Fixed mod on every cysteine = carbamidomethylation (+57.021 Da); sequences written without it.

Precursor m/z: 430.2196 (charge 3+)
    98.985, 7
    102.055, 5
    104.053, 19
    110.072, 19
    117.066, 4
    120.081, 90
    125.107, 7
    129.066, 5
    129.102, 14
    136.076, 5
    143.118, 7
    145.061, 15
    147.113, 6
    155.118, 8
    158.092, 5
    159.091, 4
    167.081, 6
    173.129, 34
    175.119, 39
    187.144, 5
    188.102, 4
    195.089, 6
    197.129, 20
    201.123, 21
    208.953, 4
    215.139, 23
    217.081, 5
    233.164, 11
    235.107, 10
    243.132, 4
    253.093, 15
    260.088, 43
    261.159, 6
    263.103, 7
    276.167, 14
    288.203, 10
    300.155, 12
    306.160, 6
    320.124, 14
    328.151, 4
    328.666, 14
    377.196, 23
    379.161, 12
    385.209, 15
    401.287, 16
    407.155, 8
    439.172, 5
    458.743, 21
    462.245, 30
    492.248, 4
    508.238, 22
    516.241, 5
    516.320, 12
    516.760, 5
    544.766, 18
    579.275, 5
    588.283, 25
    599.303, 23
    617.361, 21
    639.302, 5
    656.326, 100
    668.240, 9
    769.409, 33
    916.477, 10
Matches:
1. LSGDFLGHWTR	0.99
PTMs: none; Calculated mass: 1287.6360 Da; Matched intensity: 67%; Bonds covered: 9 of 10; Protein's organism: Nematostella vectensis; Precursor neutral mass: 1287.637 Da; Peptide ends: one end was not made by the enzyme
Interpreted peaks:
m/z 175.119: y1
m/z 276.167: y2
m/z 462.245: y3
m/z 599.303: y4
m/z 300.155: y4(2+)
m/z 656.326: y5
m/z 328.666: y5(2+)
m/z 769.409: y6
m/z 385.209: y6(2+)
m/z 916.477: y7
m/z 458.743: y7(2+)
m/z 544.766: y9(2+)
m/z 588.283: y10(2+)
m/z 201.123: b2
m/z 158.092: y1-17
m/z 639.302: y5-17
m/z 579.275: y10-18(2+)
m/z 173.129: a2
m/z 117.066: int SG-28
m/z 145.061: int SG
m/z 195.089: int GH
m/z 233.164: int FL-28
m/z 235.107: int DF-28
m/z 260.088: int SGD
m/z 261.159: int FL
m/z 263.103: int DF
m/z 320.124: int GDF
m/z 407.155: int SGDF
m/z 110.072: immonium H
m/z 120.081: immonium F
m/z 159.091: immonium W

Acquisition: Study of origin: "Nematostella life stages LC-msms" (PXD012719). Biological source: Nematostella vectensis. The peptides come from proteins digested with trypsin. The spectra come from Q Exactive, and fragmentation was by HCD.